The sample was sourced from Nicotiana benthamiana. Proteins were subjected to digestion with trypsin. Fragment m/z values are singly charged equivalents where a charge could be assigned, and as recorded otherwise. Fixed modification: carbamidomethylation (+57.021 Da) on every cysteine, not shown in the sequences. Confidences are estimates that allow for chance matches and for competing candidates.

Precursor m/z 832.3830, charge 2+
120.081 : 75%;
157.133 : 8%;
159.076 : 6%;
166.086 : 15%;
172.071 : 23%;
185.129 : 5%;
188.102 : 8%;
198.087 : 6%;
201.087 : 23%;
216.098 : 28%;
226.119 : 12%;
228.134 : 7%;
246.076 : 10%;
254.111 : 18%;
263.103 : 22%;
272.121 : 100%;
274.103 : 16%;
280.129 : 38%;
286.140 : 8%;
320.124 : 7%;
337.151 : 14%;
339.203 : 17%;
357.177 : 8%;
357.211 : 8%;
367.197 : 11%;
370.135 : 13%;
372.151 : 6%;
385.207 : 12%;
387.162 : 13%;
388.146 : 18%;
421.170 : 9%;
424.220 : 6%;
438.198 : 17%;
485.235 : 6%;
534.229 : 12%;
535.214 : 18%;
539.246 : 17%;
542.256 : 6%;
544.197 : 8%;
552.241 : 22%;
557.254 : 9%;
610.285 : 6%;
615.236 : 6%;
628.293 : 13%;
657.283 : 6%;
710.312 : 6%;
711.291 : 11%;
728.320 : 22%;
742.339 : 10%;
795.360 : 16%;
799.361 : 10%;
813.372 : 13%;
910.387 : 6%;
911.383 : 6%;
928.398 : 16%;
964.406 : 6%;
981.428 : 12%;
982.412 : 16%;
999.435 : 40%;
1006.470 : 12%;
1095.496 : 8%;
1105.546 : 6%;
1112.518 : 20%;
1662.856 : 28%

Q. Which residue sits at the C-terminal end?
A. Phenylalanine (F).

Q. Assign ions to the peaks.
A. 166.086 (y1) | 280.129 (y2) | 337.151 (y3) | 438.198 (y4) | 552.241 (y5) | 201.087 (b2) | 272.121 (b3) | 385.207 (b4) | 557.254 (b6) | 628.293 (b7) | 742.339 (b8) | 813.372 (b9) | 928.398 (b10) | 999.435 (b11) | 1112.518 (b12) | 263.103 (y2-NH3) | 320.124 (y3-NH3) | 421.170 (y4-NH3) | 534.229 (y5-H2O) | 535.214 (y5-NH3) | 254.111 (b3-H2O) | 367.197 (b4-H2O) | 424.220 (b5-H2O) | 539.246 (b6-H2O) | 610.285 (b7-H2O) | 795.360 (b9-H2O) | 910.387 (b10-H2O) | 981.428 (b11-H2O) | 982.412 (b11-NH3) | 1095.496 (b12-NH3) | 357.211 (a4) | 157.133 (internal AL-CO) | 159.076 (internal TG) | 172.071 (internal GN) | 185.129 (internal AL) | 188.102 (internal NT-CO) | 198.087 (internal NT-H2O) | 216.098 (internal NT) | 228.134 (internal IN) | 286.140 (internal LGD) | 357.177 (internal ALGD) | 372.151 (internal DANA) | 387.162 (internal NTGN) | 120.081 (immonium F) | 911.383 (b10-H2O 13C)

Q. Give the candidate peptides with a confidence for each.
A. EAALGDANADAINTGNF
Confidence in the match: 0.99

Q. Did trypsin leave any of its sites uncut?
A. No missed sites.